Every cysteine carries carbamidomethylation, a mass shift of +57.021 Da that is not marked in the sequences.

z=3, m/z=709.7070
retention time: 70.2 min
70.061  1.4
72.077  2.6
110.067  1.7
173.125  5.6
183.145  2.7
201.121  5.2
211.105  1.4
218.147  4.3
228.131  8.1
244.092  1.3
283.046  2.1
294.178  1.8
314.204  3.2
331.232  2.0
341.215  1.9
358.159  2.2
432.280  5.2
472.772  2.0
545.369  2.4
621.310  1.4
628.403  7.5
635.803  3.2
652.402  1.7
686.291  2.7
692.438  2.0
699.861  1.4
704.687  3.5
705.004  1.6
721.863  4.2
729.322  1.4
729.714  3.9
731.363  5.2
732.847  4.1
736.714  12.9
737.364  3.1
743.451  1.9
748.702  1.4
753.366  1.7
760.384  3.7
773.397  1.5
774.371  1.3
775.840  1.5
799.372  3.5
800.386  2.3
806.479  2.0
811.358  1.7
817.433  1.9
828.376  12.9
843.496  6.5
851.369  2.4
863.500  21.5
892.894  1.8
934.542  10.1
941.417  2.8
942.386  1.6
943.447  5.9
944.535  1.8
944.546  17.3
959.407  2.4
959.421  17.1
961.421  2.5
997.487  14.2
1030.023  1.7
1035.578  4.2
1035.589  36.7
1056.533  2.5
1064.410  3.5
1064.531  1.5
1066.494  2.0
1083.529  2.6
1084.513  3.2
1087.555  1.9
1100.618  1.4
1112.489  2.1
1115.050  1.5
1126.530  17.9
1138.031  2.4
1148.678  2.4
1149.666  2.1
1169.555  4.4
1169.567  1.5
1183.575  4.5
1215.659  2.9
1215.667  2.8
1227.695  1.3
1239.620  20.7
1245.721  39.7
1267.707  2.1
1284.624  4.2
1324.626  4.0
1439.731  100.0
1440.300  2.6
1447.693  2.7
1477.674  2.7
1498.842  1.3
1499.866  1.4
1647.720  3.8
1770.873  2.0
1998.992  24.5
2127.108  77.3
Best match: QANEWGLLDGVTTNPSLIAK
Match confidence: 0.90
Explained intensity: 23%
Backbone bonds with an ion: 11 of 19
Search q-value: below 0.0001
From protein: Probable transaldolase (CPM_0838, A0A1R4A6U0)
Location: 15-34
Organism: Cuniculiplasma divulgatum
Observed mass: 2126.099 Da
Order taken from the database: Q1-W5, T13-N14, P15-L17, A19-K20
Annotation:
2127.11 → p
944.55 → y9
628.40 → y6
843.50 → y8
201.12 → y2-NH3
1183.58 → b11
218.15 → y2
1284.62 → b12
799.37 → b7
314.20 → y3-NH3
1084.51 → b10
1215.66 → y12
686.29 → b6
331.23 → y3
472.77 → y9^2
1066.49 → b10-H2O
1100.62 → y11
1498.84 → y15

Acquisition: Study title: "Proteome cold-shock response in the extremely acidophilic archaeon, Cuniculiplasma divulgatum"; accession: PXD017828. This sample is of Cuniculiplasma divulgatum origin. Recorded for this sample: strain: S5 (JCM 30642T); material: cells; medium: modified DSMZ medium 88. The protease used was trypsin.